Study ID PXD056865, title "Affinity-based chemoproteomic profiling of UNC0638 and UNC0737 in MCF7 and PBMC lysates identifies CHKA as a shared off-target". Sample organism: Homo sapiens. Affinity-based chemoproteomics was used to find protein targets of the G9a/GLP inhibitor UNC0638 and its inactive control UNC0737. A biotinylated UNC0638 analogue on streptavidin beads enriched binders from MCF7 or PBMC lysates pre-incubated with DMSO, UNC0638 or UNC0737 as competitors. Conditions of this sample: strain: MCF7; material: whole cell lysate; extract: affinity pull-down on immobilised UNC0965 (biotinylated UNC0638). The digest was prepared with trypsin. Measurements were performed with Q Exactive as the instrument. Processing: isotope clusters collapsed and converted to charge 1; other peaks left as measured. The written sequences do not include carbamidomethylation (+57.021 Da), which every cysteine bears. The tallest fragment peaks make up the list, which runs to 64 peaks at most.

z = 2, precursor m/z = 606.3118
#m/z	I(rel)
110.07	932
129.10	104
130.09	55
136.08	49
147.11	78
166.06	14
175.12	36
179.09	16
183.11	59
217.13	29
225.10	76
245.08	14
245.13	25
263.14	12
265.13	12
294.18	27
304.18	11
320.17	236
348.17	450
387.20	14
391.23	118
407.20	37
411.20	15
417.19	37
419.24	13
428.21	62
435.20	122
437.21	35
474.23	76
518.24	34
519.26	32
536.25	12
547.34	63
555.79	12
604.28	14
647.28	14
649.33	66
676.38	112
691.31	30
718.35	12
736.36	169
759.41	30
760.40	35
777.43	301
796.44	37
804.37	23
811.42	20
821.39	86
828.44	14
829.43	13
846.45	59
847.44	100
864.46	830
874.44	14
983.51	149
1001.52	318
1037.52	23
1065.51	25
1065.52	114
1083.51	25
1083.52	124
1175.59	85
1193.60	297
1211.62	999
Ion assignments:
immonium H 110.07
y1-18 129.10
y1-17 130.09
y1 147.11
a2 183.11
int PF-28 217.13
int HS 225.10
int PF 245.13
y2 294.18
a3 320.17
b3 348.17
int TER 387.20
y3 391.23
a4 407.20
b7^2 411.20
b4-18 417.19
b4 435.20
int STER 474.23
b5-18 518.24
b5 536.25
y4 547.34
b6-18 647.28
y5 676.38
y6-18 759.41
y6-17 760.40
y6 777.43
b7-17 804.37
b7 821.39
y7-18 846.45
y7-17 847.44
y7 864.46
y8-18 983.51
y8 1001.52
a9 1037.52
b9 1065.51
precursor 1211.62
Best hit: [Gln->pyro-Glu]-QVHSTERPFK
How sure: 0.99
Mods: cyclisation to pyroglutamate on the N-terminus
Molecular formula: C54H82N16O16
Precursor error: -0.3 ppm
Backbone bonds with an ion: 8 of 9
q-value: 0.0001
From protein: Myc-associated zinc finger protein (MAZ, P56270)
Residues: 358-367
Protein's organism: Homo sapiens
Observed mass: 1210.609 Da
Stretches of unproven order: Q1-V2